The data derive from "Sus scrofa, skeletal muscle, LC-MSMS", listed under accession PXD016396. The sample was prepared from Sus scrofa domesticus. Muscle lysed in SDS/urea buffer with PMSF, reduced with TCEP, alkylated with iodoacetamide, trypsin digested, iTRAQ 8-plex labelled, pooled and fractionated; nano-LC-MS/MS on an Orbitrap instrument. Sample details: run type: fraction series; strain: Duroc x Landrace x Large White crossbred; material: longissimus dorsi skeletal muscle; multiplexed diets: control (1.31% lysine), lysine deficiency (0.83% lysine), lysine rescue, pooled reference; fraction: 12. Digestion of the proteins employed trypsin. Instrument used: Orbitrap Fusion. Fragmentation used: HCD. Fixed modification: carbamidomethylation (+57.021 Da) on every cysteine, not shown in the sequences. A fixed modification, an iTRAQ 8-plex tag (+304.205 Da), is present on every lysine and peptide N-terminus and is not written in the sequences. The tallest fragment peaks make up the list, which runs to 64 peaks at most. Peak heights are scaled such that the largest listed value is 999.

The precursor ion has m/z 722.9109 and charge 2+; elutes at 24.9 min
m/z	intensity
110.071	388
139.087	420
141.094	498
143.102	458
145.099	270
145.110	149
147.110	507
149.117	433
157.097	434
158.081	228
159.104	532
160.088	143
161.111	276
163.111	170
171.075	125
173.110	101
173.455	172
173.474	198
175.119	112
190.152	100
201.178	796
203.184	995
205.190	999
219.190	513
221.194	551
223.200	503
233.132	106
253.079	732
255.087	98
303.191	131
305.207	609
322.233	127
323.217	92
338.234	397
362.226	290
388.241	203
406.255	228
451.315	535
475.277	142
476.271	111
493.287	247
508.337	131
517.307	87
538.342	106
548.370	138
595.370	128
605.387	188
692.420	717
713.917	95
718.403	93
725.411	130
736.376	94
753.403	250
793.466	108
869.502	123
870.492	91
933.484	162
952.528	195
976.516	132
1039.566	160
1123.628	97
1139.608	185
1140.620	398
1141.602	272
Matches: {"TSPYPGSK": "high, 99%"}
Mods: only the fixed ones
Molecular formula: C51[13C]14H105N15[15N]2O19
Theoretical neutral mass: 1443.8183 Da
Precursor error: -7.6 ppm
Matched intensity: 17%
Backbone bonds with an ion: 6 of 7
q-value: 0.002
Precursor neutral mass: 1443.807 Da
Residues whose order the peaks leave open: P3-Y4
What each peak is: 406.255 b1, 451.315 y1, 475.277 b2-H2O, 493.287 b2, 538.342 y2, 595.370 y3, 692.420 y4, 713.917 prec-H2O(2+), 725.411 a4, 753.403 b4, 952.528 y6, 976.516 b7-H2O, 1039.566 y7